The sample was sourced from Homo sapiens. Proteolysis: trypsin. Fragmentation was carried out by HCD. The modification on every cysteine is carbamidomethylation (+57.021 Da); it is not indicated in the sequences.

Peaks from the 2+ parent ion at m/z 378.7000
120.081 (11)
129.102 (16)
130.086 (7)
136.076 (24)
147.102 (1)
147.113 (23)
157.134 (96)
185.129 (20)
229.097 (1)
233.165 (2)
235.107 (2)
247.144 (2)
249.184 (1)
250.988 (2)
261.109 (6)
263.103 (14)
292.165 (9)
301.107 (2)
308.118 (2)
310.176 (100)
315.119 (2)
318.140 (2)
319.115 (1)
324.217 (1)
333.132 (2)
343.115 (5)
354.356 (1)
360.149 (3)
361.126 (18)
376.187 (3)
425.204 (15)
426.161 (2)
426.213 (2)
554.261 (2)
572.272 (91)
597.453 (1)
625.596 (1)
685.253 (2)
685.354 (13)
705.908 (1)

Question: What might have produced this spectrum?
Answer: ALFDYK, near certain, 99%

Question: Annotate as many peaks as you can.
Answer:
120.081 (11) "immonium F"
129.102 (16) "y1-H2O"
130.086 (7) "y1-NH3"
136.076 (24) "immonium Y"
147.102 (1) "?"
147.113 (23) "y1"
157.134 (96) "a2"
185.129 (20) "b2"
229.097 (1) "?"
233.165 (2) "?"
235.107 (2) "int(FD-CO)"
247.144 (2) "?"
249.184 (1) "?"
250.988 (2) "?"
261.109 (6) "?"
263.103 (14) "int(FD)"
292.165 (9) "y2-H2O"
301.107 (2) "?"
308.118 (2) "?"
310.176 (100) "y2"
315.119 (2) "?"
318.140 (2) "?"
319.115 (1) "?"
324.217 (1) "?"
333.132 (2) "?"
343.115 (5) "?"
354.356 (1) "?"
360.149 (3) "?"
361.126 (18) "?"
376.187 (3) "int(LFD)"
425.204 (15) "y3"
426.161 (2) "?"
426.213 (2) "?"
554.261 (2) "y4-H2O"
572.272 (91) "y4"
597.453 (1) "?"
625.596 (1) "?"
685.253 (2) "?"
685.354 (13) "y5"
705.908 (1) "?"

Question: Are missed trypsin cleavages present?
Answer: No missed sites.

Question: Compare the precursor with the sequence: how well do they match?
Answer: Since the calculated m/z is 378.7000, the error works out to +0.1 ppm.

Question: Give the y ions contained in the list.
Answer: y1, y2, y3, y4 and y5.